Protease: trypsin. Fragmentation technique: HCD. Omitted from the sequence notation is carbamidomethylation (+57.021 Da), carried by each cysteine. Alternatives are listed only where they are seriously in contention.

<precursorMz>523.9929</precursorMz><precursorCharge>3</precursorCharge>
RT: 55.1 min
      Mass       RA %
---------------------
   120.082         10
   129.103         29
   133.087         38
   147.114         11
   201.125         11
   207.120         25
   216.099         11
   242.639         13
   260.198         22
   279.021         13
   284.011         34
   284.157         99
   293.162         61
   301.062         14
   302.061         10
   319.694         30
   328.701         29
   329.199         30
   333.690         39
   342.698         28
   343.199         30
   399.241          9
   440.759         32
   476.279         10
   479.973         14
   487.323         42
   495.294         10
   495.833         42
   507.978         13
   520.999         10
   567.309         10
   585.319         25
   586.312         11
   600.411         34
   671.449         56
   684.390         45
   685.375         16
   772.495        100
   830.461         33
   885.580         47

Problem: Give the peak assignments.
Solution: 147.114 y1, 260.198 y2, 487.323 y4, 586.312 b5, 600.411 y5, 671.449 y6, 685.375 b6, 772.495 y7, 885.580 y8

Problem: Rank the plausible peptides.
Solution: (+43.01)-TVTLQVLTALARLK
Confidence: fairly high

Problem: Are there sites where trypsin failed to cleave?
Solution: Cleavage did not occur after R12; the total is 1.

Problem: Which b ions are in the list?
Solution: b5 and b6.

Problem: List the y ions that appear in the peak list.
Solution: y1, y2, y4, y5, y6, y7 and y8.